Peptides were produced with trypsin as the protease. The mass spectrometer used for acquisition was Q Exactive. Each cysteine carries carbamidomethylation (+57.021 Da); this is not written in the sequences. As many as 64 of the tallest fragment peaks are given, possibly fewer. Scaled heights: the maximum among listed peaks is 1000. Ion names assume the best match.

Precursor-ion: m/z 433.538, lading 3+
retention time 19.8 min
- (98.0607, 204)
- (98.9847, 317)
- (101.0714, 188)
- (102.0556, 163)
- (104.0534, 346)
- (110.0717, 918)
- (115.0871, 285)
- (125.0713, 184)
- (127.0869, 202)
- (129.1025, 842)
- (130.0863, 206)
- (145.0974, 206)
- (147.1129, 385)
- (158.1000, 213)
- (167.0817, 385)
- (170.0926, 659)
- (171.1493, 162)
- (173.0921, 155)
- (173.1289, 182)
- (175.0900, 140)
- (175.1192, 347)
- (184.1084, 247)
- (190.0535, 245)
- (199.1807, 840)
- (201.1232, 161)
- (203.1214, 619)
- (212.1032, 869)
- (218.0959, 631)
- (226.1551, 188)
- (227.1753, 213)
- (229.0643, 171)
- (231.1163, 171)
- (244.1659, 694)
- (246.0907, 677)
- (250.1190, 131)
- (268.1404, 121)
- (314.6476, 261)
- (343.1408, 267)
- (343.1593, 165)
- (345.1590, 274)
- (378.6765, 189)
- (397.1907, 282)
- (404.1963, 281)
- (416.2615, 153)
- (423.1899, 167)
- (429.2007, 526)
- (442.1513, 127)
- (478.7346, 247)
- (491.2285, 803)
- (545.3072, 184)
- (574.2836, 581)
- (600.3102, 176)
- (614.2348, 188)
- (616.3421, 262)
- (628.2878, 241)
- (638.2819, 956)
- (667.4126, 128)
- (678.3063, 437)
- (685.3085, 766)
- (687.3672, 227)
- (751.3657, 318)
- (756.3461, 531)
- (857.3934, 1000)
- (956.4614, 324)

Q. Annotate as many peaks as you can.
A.
147.1129: y1 +K
244.1659: y2 +P
404.1963: y3 +C
491.2285: y4 +S
628.2878: y5 +H
314.6476: y5^2
685.3085: y6 +G
343.1593: y6^2
756.3461: y7 +A
378.6765: y7^2
857.3934: y8 +T
429.2007: y8^2
956.4614: y9 +V
478.7346: y9^2
212.1032: b2 +PN
343.1408: b3 +M
129.1025: y1-H2O
130.0863: y1-NH3
226.1551: y2-H2O
184.1084: a2
145.0974: internal TA-CO
173.0921: internal TA
173.1289: internal VT-CO
201.1232: internal VT
203.1214: internal MV-CO
218.0959: internal NM-CO
231.1163: internal MV
246.0907: internal NM
345.1590: internal NMV
442.1513: internal GHSC
104.0534: immonium M
110.0717: immonium H

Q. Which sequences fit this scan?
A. PNMVTAGHSCPK
Match probability: 0.99

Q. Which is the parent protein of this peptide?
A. Fructose-bisphosphate aldolase (ALDOA, A0A671VEZ0), residues 231 to 242.

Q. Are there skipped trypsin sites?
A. Zero.

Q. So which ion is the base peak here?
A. The peak at m/z 857.3934 is the ion y8, which here means the last 8 residues (TAGHSCPK), charge 1+.

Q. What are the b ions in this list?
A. b2 and b3.